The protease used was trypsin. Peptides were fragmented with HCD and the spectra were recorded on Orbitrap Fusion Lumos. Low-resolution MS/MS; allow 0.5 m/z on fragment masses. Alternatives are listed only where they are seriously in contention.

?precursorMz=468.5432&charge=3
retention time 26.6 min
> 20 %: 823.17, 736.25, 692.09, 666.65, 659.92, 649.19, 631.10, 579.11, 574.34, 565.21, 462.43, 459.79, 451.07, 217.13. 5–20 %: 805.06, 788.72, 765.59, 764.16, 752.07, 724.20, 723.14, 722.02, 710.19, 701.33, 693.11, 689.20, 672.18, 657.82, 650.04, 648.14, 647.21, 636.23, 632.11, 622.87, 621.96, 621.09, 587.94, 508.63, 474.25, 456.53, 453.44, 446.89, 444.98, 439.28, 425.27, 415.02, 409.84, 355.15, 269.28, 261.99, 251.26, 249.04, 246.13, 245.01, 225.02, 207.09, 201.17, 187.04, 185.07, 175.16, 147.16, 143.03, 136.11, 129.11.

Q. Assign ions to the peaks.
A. y10²⁺ = 631.10, y11²⁺ = 666.65, y9²⁺ = 574.34, b2 = 143.03, y1 = 147.16, y1-H2O or b3²⁺ = 129.11, y2 = 261.99

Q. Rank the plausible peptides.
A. AANMDHAHFFDK - very high

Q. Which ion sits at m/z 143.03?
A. That's b2 at m/z 143.03, in other words the first 2 residues (AA), charge 1+.

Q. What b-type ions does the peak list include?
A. b2.